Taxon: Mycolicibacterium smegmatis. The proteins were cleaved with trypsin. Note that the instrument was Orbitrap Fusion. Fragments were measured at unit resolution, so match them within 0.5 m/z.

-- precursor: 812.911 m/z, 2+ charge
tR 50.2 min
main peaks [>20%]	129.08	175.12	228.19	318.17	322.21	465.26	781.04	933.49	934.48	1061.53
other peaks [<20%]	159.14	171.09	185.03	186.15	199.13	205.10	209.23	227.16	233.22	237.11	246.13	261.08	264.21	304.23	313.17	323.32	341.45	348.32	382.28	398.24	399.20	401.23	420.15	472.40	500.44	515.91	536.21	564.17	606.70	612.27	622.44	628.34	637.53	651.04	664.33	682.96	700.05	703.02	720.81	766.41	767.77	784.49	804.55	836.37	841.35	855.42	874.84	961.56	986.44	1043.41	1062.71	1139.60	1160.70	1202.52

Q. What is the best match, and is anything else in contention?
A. FLGM[+15.9949]VKPGDQVDFR
Certainty: high, 99%

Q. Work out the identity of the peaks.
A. 175.12: y1 | 233.22: a2 | 261.08: b2 | 304.23: y2-H2O | 318.17: b3 | 322.21: y2 | 420.15: y3-NH3 | 465.26: b4 | 536.21: y4 | 564.17: b5 | 664.33: y5 | 682.96: y12++ | 836.37: y7 | 933.49: y8 | 934.48: y8 isotope | 961.56: b9 | 1061.53: y9 | 1062.71: y9 isotope | 1160.70: y10